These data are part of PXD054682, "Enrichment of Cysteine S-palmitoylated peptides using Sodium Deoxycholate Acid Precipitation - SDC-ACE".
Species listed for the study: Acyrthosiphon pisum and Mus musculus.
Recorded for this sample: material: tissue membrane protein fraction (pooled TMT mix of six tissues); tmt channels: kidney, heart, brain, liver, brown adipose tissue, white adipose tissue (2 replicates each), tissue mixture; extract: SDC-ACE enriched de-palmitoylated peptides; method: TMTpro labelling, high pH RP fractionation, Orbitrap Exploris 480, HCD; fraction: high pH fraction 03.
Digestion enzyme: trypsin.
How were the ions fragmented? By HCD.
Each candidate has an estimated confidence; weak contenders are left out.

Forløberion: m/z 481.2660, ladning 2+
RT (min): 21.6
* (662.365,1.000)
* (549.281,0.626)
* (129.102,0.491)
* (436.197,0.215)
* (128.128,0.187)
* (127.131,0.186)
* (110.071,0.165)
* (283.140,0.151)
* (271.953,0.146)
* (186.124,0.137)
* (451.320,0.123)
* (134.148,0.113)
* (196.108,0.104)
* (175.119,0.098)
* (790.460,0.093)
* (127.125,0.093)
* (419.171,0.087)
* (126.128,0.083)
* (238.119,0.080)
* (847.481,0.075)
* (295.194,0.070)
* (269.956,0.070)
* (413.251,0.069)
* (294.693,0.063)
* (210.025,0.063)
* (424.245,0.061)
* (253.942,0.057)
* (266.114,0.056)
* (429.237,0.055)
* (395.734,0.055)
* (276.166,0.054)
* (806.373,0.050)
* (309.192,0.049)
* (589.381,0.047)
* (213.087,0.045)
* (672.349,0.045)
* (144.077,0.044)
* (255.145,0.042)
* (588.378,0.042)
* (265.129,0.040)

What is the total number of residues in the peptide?
8 residues.

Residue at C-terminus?
Arginine, R.

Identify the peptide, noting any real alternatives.
- NGKLLC[+57.0215]TR (0.99)

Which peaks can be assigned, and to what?
144.077 a(2) | 175.119 y(1) | 186.124 GK internal | 276.166 y(2) | 283.140 b(3)-NH3 | 395.734 y(6)^2 | 413.251 b(4) | 419.171 y(3)-NH3 | 424.245 y(7)^2 | 436.197 y(3) | 549.281 y(4) | 662.365 y(5) | 790.460 y(6) | 847.481 y(7)

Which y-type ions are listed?
y1, y2, y3, y4, y5, y6 and y7.

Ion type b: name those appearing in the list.
b4.